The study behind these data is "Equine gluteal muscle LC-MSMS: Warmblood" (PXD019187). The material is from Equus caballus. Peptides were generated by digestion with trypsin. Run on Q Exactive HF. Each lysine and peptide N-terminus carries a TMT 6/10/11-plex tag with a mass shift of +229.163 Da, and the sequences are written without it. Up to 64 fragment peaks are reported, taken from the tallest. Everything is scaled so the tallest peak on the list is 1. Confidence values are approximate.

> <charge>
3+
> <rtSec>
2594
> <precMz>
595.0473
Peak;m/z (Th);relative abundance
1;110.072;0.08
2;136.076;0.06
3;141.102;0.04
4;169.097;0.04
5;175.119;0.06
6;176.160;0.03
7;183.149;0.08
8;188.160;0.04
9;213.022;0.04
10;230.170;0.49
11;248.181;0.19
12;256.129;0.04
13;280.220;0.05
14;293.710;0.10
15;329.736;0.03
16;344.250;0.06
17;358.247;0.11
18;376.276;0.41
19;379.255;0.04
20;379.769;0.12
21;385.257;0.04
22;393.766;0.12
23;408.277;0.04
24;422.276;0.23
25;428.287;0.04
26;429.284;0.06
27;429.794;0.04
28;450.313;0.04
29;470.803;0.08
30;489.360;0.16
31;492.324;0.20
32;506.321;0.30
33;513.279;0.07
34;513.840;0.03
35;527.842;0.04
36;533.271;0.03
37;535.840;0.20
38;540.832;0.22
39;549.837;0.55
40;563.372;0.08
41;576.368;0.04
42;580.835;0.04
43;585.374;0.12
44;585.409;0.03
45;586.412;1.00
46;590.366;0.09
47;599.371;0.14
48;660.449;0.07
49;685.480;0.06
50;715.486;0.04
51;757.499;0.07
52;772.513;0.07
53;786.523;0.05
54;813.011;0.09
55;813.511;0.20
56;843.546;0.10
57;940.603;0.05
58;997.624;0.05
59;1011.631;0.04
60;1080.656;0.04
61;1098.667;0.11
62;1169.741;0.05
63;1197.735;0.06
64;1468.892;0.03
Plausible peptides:
- KQAGPASVPLK, probability 0.99
Formula: C73[13C]12H146N17[15N]3O20; Precursor error: -7.6 ppm; Matched intensity: 67%; Cleavages seen: 9 of 10; Residues the ladder does not order: K1-Q2
Ion assignments:
- 376.276: y1 +K
- 489.360: y2 +L
- 586.412: y3 +P
- 293.710: y3^2+
- 685.480: y4 +V
- 772.513: y5 +S
- 997.624: y8 +GPA
- 715.486: b2 +KQ
- 358.247: b2^2+
- 786.523: b3 +A
- 393.766: b3^2+
- 843.546: b4 +G
- 422.276: b4^2+
- 940.603: b5 +P
- 470.803: b5^2+
- 1011.631: b6 +A
- 506.321: b6^2+
- 1098.667: b7 +S
- 549.837: b7^2+
- 1197.735: b8 +V
- 599.371: b8^2+
- 385.257: b3-NH3^2+
- 1080.656: b7-H2O
- 540.832: b7-H2O^2+
- 590.366: b8-H2O^2+
- 1169.741: a8
- 141.102: PA-CO internal
- 169.097: PA internal
- 256.129: PAS internal
- 230.170: tag ion